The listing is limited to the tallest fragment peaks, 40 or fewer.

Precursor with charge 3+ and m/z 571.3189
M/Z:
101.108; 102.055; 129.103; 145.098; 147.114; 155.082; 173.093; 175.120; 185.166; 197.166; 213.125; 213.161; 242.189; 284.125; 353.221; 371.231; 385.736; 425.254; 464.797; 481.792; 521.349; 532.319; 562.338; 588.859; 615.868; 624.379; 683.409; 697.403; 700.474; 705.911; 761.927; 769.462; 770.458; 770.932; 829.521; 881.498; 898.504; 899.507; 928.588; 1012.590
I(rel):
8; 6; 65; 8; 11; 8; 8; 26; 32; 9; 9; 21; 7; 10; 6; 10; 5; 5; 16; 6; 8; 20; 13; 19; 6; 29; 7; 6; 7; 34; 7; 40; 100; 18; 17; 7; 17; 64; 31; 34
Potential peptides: {"ATEYALTLAGRPHRR": "99%"}
PTMs: none
Chemical formula: C74H122N26O21
Precursor error: +4.1 ppm
Explained intensity: 25%
Cleavages seen: 8 of 14
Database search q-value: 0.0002
Source protein: Glucose-6-phosphate isomerase (pgi, A0A8S0XBH7)
Protein positions: 382-396
Species: Acididesulfobacillus acetoxydans
Precursor neutral mass: 1710.935 Da
Peak assignments:
175.120  y1+
425.254  y7++
481.792  y8++
532.319  y9++
588.859  y10++
624.379  y11++
705.911  y12++
173.093  b2+
615.868  y11-NH3++
697.403  y12-NH3++
155.082  b2-H2O+
284.125  b3-H2O+
145.098  a2+
102.055  E immonium

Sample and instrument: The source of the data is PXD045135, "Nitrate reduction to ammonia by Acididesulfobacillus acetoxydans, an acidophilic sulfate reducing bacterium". Sample origin: Acididesulfobacillus acetoxydans. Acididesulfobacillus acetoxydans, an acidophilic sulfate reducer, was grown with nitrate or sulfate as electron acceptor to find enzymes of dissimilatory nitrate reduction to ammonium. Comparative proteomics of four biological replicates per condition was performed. Sample conditions: strain: DSM 29876; material: cells; medium: anoxic basal medium with glycerol and yeast extract; time: mid-exponential phase; treatment: nitrate as electron acceptor (20 mM nitrate). Protease for the digest: trypsin. The peptide ions were fragmented by HCD; the mass spectrometer was Orbitrap Exploris 480.